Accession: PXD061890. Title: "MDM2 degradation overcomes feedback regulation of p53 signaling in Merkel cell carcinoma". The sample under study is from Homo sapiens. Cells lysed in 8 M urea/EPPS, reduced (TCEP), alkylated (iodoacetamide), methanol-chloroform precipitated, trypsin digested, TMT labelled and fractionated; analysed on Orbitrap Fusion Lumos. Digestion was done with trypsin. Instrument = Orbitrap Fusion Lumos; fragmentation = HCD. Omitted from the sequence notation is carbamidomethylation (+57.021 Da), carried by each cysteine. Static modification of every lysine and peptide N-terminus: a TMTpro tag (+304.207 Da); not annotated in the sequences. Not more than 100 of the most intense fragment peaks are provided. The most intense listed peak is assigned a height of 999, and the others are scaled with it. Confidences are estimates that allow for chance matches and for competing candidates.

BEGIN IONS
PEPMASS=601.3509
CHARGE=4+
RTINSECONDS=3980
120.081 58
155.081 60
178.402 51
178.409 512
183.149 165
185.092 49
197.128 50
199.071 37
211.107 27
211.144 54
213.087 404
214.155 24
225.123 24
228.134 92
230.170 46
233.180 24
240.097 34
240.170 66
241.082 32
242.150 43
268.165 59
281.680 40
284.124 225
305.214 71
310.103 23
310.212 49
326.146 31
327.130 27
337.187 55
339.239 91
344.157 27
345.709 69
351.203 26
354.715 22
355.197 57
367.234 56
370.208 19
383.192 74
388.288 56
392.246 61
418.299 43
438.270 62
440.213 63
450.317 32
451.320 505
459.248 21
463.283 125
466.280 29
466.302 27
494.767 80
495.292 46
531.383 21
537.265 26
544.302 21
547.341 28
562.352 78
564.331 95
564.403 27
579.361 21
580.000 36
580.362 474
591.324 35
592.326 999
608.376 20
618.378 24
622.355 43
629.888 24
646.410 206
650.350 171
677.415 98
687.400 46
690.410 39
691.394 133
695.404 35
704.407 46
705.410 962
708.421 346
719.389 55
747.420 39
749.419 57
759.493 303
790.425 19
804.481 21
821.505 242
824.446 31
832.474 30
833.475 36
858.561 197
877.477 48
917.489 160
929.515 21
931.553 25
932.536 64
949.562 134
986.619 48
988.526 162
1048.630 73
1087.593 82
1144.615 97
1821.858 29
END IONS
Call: SAELPDAVGPIVQLQEK
ID confidence: very strong
Modified residues: only the fixed ones | Chemical formula: C95[13C]14H182N22[15N]4O33 | Calculated monoisotopic mass: 2401.3714 Da | Share of listed intensity explained: 68% | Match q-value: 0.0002 | Source protein: KH domain-containing RNA-binding protein QKI (QKI, Q96PU8) | Location: 69-85 | Organism: Homo sapiens | Neutral mass: 2401.374 Da | Stretches of unproven order: P5-D6, P10-I11
Matched peaks: 451.320 (y1), 580.362 (y2), 708.421 (y3), 354.715 (y3++), 821.505 (y4), 949.562 (y5), 1048.630 (y6), 629.888 (y8++), 392.246 (b1), 463.283 (b2), 592.326 (b3), 705.410 (b4), 917.489 (b6), 988.526 (b7), 1087.593 (b8), 1144.615 (b9), 562.352 (y2-H2O), 281.680 (y2-H2O++), 690.410 (y3-H2O), 691.394 (y3-NH3), 345.709 (y3-H2O++), 804.481 (y4-NH3), 931.553 (y5-H2O), 932.536 (y5-NH3), 466.280 (y5-H2O++), 687.400 (b4-H2O), 564.331 (a3), 677.415 (a4), 155.081 (int(GP)), 183.149 (int(LP-CO)), 185.092 (int(PD-CO)), 211.144 (int(LP)), 213.087 (int(PD)), 214.155 (int(QL-CO)), 228.134 (int(VQ)), 242.150 (int(QL)), 268.165 (int(GPI)), 284.124 (int(PDA)), 310.212 (int(PIV)), 367.234 (int(VGPI)), 370.208 (int(QLQ)), 383.192 (int(PDAV)), 438.270 (int(PIVQ)), 440.213 (int(PDAVG)), 537.265 (int(PDAVGP)), 305.214 (whole tag)